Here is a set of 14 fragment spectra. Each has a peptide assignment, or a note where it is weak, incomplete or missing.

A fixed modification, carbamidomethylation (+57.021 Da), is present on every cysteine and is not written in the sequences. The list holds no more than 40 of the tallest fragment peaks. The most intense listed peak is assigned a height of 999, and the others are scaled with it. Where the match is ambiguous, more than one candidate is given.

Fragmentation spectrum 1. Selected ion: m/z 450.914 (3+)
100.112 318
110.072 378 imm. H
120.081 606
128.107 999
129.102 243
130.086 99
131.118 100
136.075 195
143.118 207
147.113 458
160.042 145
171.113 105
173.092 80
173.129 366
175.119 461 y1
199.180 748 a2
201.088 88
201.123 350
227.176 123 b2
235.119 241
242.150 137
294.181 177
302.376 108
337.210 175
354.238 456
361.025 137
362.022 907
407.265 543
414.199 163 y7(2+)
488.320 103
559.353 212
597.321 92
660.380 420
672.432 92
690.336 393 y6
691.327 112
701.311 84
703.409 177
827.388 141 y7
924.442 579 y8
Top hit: LIVTPHNAWGSR, probability 0.90

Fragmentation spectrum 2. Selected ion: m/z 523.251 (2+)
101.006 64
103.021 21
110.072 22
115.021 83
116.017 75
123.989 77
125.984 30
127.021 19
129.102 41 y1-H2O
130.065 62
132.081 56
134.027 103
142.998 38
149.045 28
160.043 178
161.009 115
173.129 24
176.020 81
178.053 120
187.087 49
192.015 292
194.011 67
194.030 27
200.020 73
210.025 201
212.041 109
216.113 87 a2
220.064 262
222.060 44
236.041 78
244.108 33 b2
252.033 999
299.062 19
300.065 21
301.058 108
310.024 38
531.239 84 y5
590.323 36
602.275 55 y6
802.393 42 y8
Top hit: GWSIAPDGDK, probability 0.90

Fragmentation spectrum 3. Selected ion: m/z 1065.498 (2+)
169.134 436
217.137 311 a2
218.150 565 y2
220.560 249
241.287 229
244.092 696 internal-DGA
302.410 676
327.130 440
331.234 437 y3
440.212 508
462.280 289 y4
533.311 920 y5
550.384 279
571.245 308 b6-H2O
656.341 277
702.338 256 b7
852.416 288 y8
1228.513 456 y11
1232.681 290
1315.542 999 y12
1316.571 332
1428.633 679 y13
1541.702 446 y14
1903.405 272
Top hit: LMDGATLLSCSEFGDAMIAK, probability 0.90

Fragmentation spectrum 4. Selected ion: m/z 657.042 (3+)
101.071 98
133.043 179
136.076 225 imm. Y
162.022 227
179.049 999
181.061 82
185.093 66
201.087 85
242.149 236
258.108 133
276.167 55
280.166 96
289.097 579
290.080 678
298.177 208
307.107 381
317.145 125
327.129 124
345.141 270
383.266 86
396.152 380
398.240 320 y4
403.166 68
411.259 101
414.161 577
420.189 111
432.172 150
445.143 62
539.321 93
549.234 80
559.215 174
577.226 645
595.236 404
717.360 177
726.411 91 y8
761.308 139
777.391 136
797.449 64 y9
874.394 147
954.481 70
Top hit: ANVTKPVVSYIAGVTAPPGK, probability 0.60

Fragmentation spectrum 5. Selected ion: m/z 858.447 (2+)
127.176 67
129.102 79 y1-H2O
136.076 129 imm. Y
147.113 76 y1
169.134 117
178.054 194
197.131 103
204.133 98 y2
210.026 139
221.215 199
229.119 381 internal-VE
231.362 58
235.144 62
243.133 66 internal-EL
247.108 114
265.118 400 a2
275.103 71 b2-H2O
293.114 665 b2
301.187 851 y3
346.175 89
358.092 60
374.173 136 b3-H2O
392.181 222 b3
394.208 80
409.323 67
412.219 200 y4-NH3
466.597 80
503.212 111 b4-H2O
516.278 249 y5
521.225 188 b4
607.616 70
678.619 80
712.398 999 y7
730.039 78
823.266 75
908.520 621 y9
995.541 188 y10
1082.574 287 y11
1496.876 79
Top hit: EYVELSSPVPVSQPGK, probability 0.99

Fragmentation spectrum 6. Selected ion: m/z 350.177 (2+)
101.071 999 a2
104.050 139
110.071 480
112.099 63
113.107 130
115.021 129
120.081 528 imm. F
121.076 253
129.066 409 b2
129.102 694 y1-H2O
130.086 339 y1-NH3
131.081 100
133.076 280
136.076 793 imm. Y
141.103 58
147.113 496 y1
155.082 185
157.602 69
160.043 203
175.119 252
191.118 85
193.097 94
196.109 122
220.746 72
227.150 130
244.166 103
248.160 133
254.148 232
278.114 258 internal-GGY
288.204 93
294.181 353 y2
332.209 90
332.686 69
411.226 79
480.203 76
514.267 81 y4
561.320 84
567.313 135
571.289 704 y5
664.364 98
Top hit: GAGGYFK, probability 0.95

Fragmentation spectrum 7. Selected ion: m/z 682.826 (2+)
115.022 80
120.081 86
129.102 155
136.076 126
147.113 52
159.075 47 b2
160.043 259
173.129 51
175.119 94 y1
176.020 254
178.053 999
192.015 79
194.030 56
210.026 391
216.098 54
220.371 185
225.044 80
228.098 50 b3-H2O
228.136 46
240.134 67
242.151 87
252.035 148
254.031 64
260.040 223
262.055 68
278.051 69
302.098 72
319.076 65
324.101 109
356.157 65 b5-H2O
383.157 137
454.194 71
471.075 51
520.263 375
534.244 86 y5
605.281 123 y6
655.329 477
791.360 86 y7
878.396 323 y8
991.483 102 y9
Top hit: GTSGALSWAAACGR, probability 0.90

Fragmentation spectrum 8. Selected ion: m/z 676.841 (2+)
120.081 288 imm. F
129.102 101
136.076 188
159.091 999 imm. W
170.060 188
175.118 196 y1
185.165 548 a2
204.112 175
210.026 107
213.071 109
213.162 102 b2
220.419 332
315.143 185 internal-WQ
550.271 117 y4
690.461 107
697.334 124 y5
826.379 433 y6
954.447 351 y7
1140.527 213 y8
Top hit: VLWQEFFNNR, probability 0.99

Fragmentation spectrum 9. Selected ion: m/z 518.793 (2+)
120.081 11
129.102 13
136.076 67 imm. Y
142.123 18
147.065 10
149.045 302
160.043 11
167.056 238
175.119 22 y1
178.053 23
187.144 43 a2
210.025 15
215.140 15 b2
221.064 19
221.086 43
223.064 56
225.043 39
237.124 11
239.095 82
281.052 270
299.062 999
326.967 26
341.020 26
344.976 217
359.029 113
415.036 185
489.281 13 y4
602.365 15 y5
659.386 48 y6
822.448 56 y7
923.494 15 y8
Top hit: LTYGLSVQR, probability 0.90

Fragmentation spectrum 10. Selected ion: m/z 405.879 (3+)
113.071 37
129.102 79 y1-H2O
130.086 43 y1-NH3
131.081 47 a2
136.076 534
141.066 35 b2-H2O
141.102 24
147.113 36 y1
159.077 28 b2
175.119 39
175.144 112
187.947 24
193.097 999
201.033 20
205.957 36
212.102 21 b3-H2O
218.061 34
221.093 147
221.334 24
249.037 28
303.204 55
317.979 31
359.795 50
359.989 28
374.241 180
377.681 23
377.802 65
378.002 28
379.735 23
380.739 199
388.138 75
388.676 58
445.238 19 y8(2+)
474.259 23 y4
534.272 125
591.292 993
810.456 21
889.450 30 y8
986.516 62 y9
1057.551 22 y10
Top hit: GTAPTGEKPTEK, probability 0.90

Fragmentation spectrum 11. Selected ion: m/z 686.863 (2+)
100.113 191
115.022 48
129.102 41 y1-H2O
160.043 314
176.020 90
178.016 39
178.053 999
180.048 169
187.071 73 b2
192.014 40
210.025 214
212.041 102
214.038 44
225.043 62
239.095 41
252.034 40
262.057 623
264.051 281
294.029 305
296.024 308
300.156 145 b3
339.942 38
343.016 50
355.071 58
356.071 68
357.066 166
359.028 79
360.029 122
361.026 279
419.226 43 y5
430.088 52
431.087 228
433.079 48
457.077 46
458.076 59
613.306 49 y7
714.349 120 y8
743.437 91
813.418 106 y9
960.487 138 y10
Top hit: GEILFVTGHSGAGK, probability 0.90

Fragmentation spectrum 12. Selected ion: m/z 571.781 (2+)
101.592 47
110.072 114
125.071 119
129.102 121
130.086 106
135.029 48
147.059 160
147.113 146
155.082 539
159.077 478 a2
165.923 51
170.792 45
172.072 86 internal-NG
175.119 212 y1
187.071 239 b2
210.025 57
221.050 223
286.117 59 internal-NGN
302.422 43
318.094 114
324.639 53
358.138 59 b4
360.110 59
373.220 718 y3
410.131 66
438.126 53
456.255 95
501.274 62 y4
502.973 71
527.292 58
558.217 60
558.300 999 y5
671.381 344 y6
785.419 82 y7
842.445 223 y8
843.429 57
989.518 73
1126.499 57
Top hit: DANGNLGQPTR, probability 0.99

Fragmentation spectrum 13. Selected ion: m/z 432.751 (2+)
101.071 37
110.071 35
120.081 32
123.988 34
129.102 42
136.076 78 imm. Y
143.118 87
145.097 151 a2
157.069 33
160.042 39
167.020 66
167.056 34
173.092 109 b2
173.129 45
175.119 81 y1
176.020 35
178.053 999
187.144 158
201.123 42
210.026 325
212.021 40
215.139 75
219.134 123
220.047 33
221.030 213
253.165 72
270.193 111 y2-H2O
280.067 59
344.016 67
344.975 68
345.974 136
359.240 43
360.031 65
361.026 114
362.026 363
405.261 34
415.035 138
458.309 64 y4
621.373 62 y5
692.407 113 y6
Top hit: TAAYGLIR, probability 0.90

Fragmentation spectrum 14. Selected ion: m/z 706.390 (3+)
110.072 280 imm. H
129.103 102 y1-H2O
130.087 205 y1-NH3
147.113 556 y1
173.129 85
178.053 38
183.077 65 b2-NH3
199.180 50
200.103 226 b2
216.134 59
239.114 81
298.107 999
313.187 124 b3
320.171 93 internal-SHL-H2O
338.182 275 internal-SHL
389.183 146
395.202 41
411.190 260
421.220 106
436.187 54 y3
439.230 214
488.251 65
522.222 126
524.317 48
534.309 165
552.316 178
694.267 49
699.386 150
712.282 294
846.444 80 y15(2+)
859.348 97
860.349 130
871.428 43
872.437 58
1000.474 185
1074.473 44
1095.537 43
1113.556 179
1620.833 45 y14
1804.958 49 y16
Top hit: AQLIAGVTQSHLHLLVCEK, probability 0.90

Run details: Digestion enzyme: trypsin. Which instrument? Orbitrap Fusion. Peaks come from MaxQuant's processed lists, in which most multiply charged fragments are given as 1+.